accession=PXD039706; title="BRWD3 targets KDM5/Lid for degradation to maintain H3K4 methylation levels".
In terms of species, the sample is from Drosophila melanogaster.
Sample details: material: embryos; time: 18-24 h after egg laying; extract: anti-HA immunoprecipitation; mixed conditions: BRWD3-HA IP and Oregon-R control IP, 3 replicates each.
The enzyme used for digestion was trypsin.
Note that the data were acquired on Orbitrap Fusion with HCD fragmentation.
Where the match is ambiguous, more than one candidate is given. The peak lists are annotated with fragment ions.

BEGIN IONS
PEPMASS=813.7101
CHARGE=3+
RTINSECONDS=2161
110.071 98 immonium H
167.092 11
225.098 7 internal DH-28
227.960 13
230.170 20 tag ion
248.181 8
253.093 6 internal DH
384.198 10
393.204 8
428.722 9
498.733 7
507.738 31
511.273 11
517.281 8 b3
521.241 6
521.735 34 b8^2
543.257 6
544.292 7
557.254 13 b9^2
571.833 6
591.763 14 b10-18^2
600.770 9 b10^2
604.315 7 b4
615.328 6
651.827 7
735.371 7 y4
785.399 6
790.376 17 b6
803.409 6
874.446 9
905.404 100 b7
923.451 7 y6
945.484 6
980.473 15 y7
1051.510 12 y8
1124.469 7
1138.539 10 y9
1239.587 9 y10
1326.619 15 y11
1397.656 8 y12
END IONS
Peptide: (+229.16)-ASESAN(+0.98)DHASTSAGTSK(+229.16)DED [high]
Elemental formula: C91[13C]8H157N25[15N]2O44
Calculated mass: 2438.1087 Da
Precursor mass error: -0.1 ppm
Matched intensity: 70%
Bonds covered: 12 of 19
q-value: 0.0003
From protein: Coronin (coro, A0A0B4KEJ7)
Location: 516-535
Species: Drosophila melanogaster
Observed mass: 2438.108 Da